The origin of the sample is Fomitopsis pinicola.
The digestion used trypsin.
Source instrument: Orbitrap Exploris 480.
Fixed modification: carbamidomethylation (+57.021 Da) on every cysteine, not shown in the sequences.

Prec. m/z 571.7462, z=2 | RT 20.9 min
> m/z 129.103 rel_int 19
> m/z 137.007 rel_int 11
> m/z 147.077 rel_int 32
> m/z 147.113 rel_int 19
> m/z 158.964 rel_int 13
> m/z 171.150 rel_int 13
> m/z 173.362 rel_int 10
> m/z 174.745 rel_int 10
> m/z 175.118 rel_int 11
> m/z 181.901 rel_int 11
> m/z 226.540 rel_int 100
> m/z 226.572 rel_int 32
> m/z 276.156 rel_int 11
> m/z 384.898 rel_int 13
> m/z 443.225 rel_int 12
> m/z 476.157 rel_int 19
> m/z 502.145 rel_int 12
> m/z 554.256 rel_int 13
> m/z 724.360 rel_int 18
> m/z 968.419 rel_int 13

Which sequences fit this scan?
SSDEGLYDEK
Est. probability: 0.99

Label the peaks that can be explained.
{"129.10": "y1-H2O", "147.08": "a2", "147.11": "y1", "276.16": "y2", "476.16": "b5", "554.26": "y4", "724.36": "y6", "968.42": "y8"}

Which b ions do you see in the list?
b5.

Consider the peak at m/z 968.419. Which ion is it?
m/z 968.419 is due to y8, that is, the last 8 residues (DEGLYDEK), charge 1+.